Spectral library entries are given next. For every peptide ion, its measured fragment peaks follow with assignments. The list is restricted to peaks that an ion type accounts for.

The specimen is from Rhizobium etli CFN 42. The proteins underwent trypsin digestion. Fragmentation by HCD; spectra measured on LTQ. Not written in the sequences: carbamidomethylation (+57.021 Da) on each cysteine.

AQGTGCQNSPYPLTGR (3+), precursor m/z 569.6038
moz: 136.076 int: 7 assignment: immonium Y, moz: 175.120 int: 16 assignment: y1, moz: 183.077 int: 11 assignment: b2-NH3, moz: 200.104 int: 18 assignment: b2, moz: 232.141 int: 5 assignment: y2, moz: 233.130 int: 17 assignment: internal PY-CO
moz: 261.125 int: 5 assignment: internal PY, moz: 272.167 int: 19 assignment: y5²⁺, moz: 333.190 int: 11 assignment: y3, moz: 446.274 int: 9 assignment: y4, moz: 543.327 int: 100 assignment: y5, moz: 703.287 int: 4 assignment: b7
moz: 706.392 int: 11 assignment: y6, moz: 803.444 int: 77 assignment: y7, moz: 817.327 int: 4 assignment: b8, moz: 886.351 int: 11 assignment: b9-H2O, moz: 890.474 int: 9 assignment: y8, moz: 904.361 int: 10 assignment: b9
moz: 1004.521 int: 4 assignment: y9
How sure: secure

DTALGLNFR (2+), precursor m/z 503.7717
moz: 120.081 int: 19 assignment: immonium F, moz: 157.134 int: 8 assignment: internal AL-CO, moz: 175.120 int: 14 assignment: y1, moz: 185.129 int: 4 assignment: internal AL, moz: 189.088 int: 18 assignment: a2, moz: 199.072 int: 35 assignment: b2-H2O
moz: 217.083 int: 12 assignment: b2, moz: 242.151 int: 5 assignment: internal ALG, moz: 270.110 int: 54 assignment: b3-H2O, moz: 288.120 int: 15 assignment: b3, moz: 322.188 int: 3 assignment: y2, moz: 436.232 int: 8 assignment: y3
moz: 549.317 int: 12 assignment: y4, moz: 589.313 int: 3 assignment: y5-NH3, moz: 606.339 int: 100 assignment: y5, moz: 719.423 int: 47 assignment: y6, moz: 790.461 int: 38 assignment: y7
How sure: secure

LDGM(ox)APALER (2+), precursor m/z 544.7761
moz: 175.120 int: 24 assignment: y1, moz: 201.124 int: 12 assignment: a2, moz: 229.119 int: 15 assignment: b2, moz: 276.102 int: 5 assignment: internal GM(ox)A, moz: 286.140 int: 14 assignment: b3, moz: 293.173 int: 5 assignment: y5²⁺
moz: 304.162 int: 6 assignment: y2, moz: 320.093 int: 9 assignment: internal DGM(ox), moz: 328.691 int: 2 assignment: y6²⁺, moz: 391.130 int: 5 assignment: internal DGM(ox)A, moz: 415.167 int: 3 assignment: b4-H2O, moz: 417.247 int: 3 assignment: y3
moz: 422.205 int: 4 assignment: y8-NH3²⁺, moz: 433.179 int: 5 assignment: b4, moz: 440.215 int: 5 assignment: b5-CH4SO, moz: 488.284 int: 10 assignment: y4, moz: 512.776 int: 11 assignment: parent-CH4SO²⁺, moz: 585.338 int: 100 assignment: y5
moz: 656.375 int: 49 assignment: y6, moz: 796.435 int: 16 assignment: y8-CH4SO, moz: 803.409 int: 5 assignment: y7, moz: 860.432 int: 26 assignment: y8, moz: 911.467 int: 9 assignment: y9-CH4SO, moz: 975.458 int: 24 assignment: y9
How sure: secure